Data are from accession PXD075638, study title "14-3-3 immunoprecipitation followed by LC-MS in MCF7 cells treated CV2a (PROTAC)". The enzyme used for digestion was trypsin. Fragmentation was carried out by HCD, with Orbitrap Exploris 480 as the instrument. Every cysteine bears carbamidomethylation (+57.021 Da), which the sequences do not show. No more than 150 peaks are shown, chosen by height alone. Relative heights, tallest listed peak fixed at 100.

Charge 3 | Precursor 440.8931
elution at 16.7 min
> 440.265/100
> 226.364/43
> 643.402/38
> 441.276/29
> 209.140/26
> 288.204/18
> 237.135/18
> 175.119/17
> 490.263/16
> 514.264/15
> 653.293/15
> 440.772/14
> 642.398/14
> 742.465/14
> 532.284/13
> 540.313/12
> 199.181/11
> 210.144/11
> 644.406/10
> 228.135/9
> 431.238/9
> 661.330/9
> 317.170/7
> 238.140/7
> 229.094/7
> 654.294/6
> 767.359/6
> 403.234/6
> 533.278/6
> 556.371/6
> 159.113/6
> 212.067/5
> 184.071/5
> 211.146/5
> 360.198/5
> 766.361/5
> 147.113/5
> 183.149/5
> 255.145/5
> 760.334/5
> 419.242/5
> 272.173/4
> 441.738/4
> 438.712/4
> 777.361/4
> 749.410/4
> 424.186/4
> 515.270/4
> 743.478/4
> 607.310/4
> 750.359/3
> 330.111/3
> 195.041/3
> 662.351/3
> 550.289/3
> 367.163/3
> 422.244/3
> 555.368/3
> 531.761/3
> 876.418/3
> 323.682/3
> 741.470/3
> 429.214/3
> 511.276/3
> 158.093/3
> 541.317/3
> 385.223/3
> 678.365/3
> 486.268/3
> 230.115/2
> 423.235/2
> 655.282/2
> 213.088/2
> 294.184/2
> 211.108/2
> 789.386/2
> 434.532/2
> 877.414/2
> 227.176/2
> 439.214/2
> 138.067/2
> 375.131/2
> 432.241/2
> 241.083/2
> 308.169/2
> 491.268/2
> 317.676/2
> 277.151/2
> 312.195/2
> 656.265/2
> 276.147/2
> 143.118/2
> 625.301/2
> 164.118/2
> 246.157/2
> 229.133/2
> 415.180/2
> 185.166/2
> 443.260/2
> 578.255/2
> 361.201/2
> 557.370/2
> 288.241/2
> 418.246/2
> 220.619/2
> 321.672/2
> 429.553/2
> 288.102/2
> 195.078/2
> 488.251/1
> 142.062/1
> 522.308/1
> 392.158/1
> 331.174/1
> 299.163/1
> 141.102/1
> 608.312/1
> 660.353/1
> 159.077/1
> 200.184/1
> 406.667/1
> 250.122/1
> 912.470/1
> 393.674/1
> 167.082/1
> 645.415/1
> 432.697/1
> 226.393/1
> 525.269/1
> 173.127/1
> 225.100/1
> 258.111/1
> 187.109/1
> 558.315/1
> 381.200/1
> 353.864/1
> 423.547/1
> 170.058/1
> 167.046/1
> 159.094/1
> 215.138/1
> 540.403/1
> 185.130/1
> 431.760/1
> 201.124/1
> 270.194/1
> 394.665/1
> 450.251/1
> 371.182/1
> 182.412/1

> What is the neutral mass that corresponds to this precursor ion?
1319.657 Da, found by subtracting 1.00728 from the m/z and multiplying the difference by 3.

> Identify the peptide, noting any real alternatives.
LRDEFQTANAR, almost certain, 99%

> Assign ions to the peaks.
y1-NH3+ = 158.093; y1+ = 175.119; y2-NH3+ = 229.133; y2+ = 246.157; b2+ = 270.194; y6-H2O++ = 321.672; b5++ = 331.174; y3+ = 360.198; y3+ iso1 = 361.201; b3+ = 385.223; y4+ = 431.238; y4+ iso1 = 432.241; a4+ = 486.268; b4+ = 514.264; b4+ iso1 = 515.270; y5+ = 532.284; y6+ = 660.353; b5+ = 661.330; b6+ = 789.386

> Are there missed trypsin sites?
Cleavage did not occur after R2; the total is 1.

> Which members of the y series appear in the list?
y1, y2, y3, y4, y5 and y6.

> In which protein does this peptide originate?
Protein GREB1 (GREB1, Q4ZG55), residues 1926 to 1936.